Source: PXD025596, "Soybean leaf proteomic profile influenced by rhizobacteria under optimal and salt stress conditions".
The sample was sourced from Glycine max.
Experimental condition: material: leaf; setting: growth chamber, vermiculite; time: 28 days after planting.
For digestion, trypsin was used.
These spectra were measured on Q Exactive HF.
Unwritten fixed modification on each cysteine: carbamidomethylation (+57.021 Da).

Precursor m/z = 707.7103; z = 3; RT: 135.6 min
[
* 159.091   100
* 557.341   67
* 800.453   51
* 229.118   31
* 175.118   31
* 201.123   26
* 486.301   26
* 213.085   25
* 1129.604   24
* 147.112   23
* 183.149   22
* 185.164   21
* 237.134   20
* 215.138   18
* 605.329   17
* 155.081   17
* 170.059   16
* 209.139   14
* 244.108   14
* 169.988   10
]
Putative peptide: IDLEWVHVLSEGWATPLR
Match probability: 0.90
Molecular formula: C99H149N25O27
Theoretical neutral mass: 2120.1055 Da
Precursor mass error: +1.7 ppm
Intensity explained: 71%
Bonds covered: 6 of 17
Protein match: sulfate adenylyltransferase (LOC100817530, I1NGL3)
Protein positions: 89-106
Species: Glycine max
Neutral mass: 2120.109 Da
Assignments: [(159.09, "imm(W)"), (557.34, "y5+"), (800.45, "y7+"), (229.12, "b2+"), (175.12, "y1+"), (201.12, "a2+"), (486.30, "y4+"), (1129.60, "y10+"), (237.13, "internal VH"), (209.14, "internal VH-CO"), (244.11, "internal GW")]